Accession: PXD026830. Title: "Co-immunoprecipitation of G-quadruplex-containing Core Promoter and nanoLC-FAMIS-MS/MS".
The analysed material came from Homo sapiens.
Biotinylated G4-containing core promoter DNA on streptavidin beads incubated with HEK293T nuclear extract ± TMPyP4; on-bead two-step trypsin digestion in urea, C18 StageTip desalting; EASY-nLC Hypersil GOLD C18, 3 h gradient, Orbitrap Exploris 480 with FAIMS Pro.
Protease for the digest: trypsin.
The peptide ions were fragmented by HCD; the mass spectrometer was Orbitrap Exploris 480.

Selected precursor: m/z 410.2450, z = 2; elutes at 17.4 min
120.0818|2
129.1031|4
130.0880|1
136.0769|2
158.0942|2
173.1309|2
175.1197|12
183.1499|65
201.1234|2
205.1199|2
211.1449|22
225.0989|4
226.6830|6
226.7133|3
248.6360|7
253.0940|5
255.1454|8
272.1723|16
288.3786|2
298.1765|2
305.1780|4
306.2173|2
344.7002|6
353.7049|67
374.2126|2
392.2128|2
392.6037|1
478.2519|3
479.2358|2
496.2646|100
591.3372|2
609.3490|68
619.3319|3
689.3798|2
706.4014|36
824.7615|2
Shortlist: {"IPPHSLR": "75%"}
Measured neutral mass: 818.475 Da
Fragment ions: 158.0942 is y1-NH3; 173.1309 is int SL-CO; 175.1197 is y1; 183.1499 is a2; 201.1234 is int SL; 211.1449 is b2; 225.0989 is int HS; 305.1780 is y5++; 344.7002 is y6-H2O++; 353.7049 is y6++; 591.3372 is y5-H2O; 609.3490 is y5; 689.3798 is y6-NH3; 706.4014 is y6